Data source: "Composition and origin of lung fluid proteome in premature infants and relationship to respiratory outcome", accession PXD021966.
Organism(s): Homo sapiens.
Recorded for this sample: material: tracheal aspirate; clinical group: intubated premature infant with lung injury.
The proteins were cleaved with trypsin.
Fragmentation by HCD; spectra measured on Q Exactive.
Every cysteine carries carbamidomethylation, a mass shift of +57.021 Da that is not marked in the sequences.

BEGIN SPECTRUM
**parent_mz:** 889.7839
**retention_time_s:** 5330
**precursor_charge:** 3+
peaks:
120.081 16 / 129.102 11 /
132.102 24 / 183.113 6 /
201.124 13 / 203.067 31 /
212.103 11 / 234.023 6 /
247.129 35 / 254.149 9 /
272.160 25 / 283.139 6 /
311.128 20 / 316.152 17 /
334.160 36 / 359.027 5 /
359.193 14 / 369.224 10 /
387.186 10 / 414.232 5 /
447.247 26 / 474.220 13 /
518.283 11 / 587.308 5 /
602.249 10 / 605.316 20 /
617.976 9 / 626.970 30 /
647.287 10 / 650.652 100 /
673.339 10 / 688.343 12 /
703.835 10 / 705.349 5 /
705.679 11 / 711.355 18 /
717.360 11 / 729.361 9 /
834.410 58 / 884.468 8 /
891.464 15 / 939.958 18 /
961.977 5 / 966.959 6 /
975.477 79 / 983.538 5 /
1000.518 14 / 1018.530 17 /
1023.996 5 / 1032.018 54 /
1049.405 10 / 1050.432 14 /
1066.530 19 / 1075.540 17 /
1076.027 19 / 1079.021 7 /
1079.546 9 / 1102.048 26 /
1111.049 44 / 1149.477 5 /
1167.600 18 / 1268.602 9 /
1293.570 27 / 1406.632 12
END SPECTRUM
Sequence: KVADALTNAVAHVDDM[Oxidation]PNALSALSDL [85%]
Modifications: oxidation on M16 | Molecular formula: C113H187N31O41S | Explained intensity: 57% | Bond coverage: 11 of 25 | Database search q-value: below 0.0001 | Measured neutral mass: 2666.330 Da | Order not fixed by the main ion series: K1-D4, A5-V10, A11-M16, P17-N18
Matched peaks:
y1	132.102
LS-H2O internal	183.113
LS internal	201.124
SD internal	203.067
PN internal	212.103
y2	247.129
ALS-H2O internal	254.149
ALS internal	272.160
PNA internal	283.139
y3-H2O	316.152
y3	334.160
SALS internal	359.193
ALSD internal	387.186
b4	414.232
y4	447.247
y5	518.283
y6-H2O	587.308
y6	605.316
b16^2+	834.410
b18^2+	939.958
b19-NH3^2+	966.959
b19^2+	975.477
b10	983.538
y10	1000.518
b20^2+	1032.018
b21-H2O^2+	1066.530
b21^2+	1075.540
b22-H2O^2+	1102.048
b22^2+	1111.049
b23^2+	1167.600